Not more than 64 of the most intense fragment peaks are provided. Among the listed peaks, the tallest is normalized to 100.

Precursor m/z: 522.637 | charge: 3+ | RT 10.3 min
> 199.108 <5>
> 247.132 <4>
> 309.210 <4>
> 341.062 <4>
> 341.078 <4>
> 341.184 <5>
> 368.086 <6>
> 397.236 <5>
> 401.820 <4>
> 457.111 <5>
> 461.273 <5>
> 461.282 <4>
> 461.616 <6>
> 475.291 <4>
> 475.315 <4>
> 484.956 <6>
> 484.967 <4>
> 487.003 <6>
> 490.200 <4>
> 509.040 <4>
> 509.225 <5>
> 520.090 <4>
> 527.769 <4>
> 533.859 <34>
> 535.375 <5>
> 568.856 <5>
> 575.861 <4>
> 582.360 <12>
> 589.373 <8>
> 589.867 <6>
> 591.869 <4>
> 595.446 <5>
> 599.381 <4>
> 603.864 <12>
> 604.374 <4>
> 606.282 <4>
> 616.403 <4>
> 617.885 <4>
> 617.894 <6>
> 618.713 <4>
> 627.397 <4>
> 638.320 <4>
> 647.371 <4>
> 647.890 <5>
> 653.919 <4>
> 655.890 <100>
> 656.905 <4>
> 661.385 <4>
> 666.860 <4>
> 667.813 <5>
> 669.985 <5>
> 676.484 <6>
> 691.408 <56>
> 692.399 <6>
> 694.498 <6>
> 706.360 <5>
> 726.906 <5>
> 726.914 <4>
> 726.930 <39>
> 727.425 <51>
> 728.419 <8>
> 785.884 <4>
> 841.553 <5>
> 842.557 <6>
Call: [Acetyl]-AAADEPKPKKLKVE (near certain, 99%)
PTMs: acetylation on the N-terminus
Theoretical neutral mass: 1564.8825 Da
Explained intensity: 58%
Bonds covered: 7 of 13
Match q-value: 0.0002
Protein: Adenosine kinase (Adk, P55264)
Observed mass: 1564.889 Da
Peak labels:
247.132  y2 +VE
616.403  y5 +KLK
841.553  y7 +PK
533.859  y9++ +PK
655.890  y11++ +DE
691.408  y12++ +A
461.273  y12+++
726.930  y13++ +A
484.956  y13+++
599.381  y5-NH3
589.373  y10-H2O++
589.867  y10-NH3++
647.371  y11-NH3++
694.498  int(PKKLKV)
727.425  y13++ isotope

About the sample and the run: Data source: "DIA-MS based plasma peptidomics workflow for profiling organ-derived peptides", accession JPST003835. Sample species: Mus musculus. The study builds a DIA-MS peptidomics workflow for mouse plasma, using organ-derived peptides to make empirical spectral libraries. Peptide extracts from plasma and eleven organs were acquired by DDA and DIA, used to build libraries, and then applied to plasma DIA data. Conditions of this sample: material: liver; extract: endogenous peptide extract. Digestion protocol: none (no protease). MS used: timsTOF HT.